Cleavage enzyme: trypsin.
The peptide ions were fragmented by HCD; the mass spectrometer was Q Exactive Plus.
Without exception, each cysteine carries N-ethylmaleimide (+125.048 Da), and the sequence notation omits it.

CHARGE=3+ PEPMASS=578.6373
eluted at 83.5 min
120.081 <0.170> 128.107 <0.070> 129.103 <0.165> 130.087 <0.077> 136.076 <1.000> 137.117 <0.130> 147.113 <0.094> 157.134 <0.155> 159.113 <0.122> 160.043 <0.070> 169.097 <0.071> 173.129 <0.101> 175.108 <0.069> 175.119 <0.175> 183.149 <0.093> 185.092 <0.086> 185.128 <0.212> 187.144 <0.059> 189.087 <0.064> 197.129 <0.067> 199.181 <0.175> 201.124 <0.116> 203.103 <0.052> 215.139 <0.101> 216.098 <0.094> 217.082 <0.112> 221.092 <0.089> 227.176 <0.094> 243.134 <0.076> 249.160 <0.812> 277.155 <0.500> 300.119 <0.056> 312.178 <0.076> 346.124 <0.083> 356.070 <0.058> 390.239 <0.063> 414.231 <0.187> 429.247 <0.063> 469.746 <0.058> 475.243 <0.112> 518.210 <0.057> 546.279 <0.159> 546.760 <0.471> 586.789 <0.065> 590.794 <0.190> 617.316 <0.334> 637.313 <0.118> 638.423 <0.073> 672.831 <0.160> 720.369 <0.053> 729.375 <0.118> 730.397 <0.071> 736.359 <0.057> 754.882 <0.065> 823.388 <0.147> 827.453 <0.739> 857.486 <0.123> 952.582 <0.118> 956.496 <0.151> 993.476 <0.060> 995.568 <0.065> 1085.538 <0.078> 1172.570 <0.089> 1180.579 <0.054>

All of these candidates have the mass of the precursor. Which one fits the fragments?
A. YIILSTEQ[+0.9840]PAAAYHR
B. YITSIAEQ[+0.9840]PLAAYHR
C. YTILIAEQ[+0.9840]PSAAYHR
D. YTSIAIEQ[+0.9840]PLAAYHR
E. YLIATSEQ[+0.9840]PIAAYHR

Final answer: E, YLIATSEQ[+0.9840]PIAAYHR. b and y ion matches: 9 for A, 12 for B, 5 for C, 10 for D and 17 for E.

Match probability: 99%
Annotated peaks: {"136.076": "immonium Y", "157.134": "int. IA-CO", "175.119": "y1", "185.128": "int. IA", "189.087": "int. TS", "199.181": "int. LI-CO", "217.082": "int. SE", "227.176": "int. LI", "249.160": "a2", "277.155": "b2", "312.178": "y2", "346.124": "int. SEQ[+0.9840]", "390.239": "b3", "414.231": "y7(2+)", "475.243": "y3", "546.279": "y4", "586.789": "y10(2+)", "617.316": "y5", "637.313": "y11(2+)", "672.831": "y12(2+)", "720.369": "y13-H2O(2+)", "729.375": "y13(2+)", "730.397": "y6", "827.453": "y7", "956.496": "y8", "1085.538": "y9", "1172.570": "y10"}